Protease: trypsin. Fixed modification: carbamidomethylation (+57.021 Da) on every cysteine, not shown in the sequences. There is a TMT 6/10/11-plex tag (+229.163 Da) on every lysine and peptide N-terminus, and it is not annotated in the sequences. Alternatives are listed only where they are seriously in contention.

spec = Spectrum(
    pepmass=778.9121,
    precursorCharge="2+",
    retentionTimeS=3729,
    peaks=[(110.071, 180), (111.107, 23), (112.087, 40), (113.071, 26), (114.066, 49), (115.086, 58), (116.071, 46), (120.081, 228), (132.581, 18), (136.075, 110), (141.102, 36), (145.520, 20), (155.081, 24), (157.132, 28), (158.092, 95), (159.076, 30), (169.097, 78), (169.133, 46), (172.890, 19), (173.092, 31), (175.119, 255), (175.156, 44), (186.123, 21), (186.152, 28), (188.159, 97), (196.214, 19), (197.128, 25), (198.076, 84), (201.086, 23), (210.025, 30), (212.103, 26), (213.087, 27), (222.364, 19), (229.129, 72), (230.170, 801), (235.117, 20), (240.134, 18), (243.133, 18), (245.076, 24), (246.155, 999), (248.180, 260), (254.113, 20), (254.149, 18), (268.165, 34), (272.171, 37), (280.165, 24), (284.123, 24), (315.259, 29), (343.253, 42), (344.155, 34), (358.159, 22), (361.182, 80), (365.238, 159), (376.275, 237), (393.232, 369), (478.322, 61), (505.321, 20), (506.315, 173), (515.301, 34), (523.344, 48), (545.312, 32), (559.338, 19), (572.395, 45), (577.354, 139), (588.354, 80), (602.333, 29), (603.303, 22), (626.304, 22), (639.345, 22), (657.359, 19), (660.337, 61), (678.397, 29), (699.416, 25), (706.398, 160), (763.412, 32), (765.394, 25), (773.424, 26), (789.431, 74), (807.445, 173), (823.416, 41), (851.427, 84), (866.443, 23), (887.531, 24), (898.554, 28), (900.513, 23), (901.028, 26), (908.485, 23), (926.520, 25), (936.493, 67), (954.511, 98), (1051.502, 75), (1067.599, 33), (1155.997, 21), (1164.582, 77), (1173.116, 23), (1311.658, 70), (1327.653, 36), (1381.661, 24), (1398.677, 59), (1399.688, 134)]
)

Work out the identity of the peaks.
175.119 → y1
246.155 → y2
361.182 → y3
603.303 → y5
851.427 → y7
1051.502 → y9
1164.582 → y10
393.232 → b1
506.315 → b2
577.354 → b3
706.398 → b4
807.445 → b5
954.511 → b6
1067.599 → b7
1311.658 → b9
158.092 → y1-NH3
229.129 → y2-NH3
344.155 → y3-NH3
559.338 → b3-H2O
789.431 → b5-H2O
936.493 → b6-H2O
365.238 → a1
478.322 → a2
678.397 → a4
926.520 → a6
173.092 → internal AE-CO
201.086 → internal AE
243.133 → internal LE
245.076 → internal ED
358.159 → internal LED
112.087 → Imm-R-NH3
120.081 → Imm-F
136.075 → Imm-Y
230.170 → intact tag

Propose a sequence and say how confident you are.
  YIAETFLEDAR	99%
Another precursor seems to contribute: ISDDLYVFK, 2+, precursor 779.45. Ions: y1 376.275, y2 523.344, b3 545.312, b4 660.337, b5 773.424, y5 898.554